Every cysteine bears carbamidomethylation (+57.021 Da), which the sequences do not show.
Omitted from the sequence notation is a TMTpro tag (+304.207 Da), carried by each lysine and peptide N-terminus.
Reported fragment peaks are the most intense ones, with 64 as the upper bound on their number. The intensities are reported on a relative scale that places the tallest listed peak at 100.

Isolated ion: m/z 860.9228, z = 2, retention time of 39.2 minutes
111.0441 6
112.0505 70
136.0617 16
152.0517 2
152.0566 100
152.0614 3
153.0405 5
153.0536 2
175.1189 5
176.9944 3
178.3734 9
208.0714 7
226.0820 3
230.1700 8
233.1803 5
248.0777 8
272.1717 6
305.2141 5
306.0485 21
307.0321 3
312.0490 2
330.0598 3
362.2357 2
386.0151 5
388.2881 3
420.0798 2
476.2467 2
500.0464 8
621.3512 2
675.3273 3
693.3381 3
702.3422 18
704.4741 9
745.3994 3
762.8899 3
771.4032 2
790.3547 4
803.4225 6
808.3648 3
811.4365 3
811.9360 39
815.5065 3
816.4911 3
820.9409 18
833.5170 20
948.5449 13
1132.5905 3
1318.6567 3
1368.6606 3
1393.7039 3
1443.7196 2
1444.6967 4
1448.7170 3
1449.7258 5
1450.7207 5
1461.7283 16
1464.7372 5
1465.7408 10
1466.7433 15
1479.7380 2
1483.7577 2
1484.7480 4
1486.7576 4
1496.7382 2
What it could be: {"GES[Phospho]DDEKPR": "99%"}
Formula: C56[13C]14H116N15[15N]4O28P | Monoisotopic mass: 1719.8326 Da | Mass error: -0.9 ppm | Explained intensity: 21% | Cleavages seen: 6 of 8 | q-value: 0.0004 | Protein: Apoptotic chromatin condensation inducer in the nucleus (Acin1, Q9JIX8) | Location: 214-222 | Protein's organism: Mus musculus | Observed mass: 1719.831 Da | Stretches of unproven order: E2-D4
Ions assigned: y1+ 175.12, y2+ 272.17, whole tag 305.21, b1+ 362.24, b4-H3PO4+ 675.33, y3+ 704.47, b5-H3PO4+ 790.35, precursor-H3PO4++ 811.94, y4-H2O+ 815.51, y4-NH3+ 816.49, y4+ 833.52, y5+ 948.54, y7-H3PO4+ 1132.59

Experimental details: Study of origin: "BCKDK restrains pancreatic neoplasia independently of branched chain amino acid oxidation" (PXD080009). Material from Mus musculus was analysed. Conditions of this sample: material: pancreas tissue; extract: phosphopeptide enrichment (Fe-NTA). The protease used was trypsin. Measured on Orbitrap Fusion Lumos (HCD).